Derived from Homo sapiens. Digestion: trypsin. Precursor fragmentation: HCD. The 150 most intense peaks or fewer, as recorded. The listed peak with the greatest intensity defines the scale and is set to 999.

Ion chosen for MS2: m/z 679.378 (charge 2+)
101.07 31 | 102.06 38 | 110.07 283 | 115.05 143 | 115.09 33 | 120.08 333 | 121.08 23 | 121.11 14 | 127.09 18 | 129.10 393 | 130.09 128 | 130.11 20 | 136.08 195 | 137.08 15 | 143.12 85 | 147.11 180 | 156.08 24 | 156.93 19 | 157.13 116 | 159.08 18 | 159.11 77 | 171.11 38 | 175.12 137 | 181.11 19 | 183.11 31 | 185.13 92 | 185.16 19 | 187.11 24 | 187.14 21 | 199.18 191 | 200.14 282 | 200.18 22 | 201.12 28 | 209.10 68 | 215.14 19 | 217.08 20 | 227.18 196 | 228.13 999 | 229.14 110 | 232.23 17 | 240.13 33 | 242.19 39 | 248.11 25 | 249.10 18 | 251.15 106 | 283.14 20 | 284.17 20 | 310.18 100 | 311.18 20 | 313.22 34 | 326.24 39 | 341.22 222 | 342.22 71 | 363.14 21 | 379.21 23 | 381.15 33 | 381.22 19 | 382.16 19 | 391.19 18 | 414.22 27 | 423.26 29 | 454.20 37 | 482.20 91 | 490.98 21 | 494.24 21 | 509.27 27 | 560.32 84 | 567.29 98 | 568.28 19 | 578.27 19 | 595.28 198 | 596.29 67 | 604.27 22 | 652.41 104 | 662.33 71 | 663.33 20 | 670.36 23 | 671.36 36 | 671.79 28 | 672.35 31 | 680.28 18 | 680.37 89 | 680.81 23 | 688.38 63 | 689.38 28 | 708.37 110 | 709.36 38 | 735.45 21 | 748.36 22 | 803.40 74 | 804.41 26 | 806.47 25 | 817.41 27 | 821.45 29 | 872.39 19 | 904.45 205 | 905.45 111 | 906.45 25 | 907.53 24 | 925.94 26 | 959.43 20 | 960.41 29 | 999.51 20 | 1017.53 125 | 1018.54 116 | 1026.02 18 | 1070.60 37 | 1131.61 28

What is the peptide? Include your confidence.
#1 [Carbamyl]-ALLLTDQHLYK [0.99]

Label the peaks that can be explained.
b2 (228.13), y1-18 (129.10), imm(H) (110.07), a2 (200.14), b3 (341.22), y7 (904.45), int(LL) (227.18), imm(Y) (136.08), int(LL-28) (199.18), y1 (147.11), b1 (115.05), y1-17 (130.09), y8 (1017.53), y8 M+1 (1018.54), y7 M+1 (905.45), b2 M+1 (229.14), int(HL) (251.15), y2 (310.18), int(TDQH) (482.20), y4 (560.32), y6 (803.40), b3 M+1 (342.22), y5 (688.38), y5-17 (671.36), a3 (313.22), int(DQH) (381.15), imm(Q) (101.07), y3 (423.26), y5 M+1 (689.38), y8^2+ (509.27), y7 M+2 (906.45), int(QHL) (379.21), int(LL-28) M+1 (200.18), int(LT-28) (187.14), y2 M+1 (311.18), y1-18 M+1 (130.11), int(TD) (217.08), int(LT) (215.14), imm(Y) M+1 (137.08)

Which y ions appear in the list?
y1, y2, y3, y4, y5, y6, y7 and y8.

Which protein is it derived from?
Unconventional myosin-Ig (MYO1G, B0I1T2), residues 888 to 898.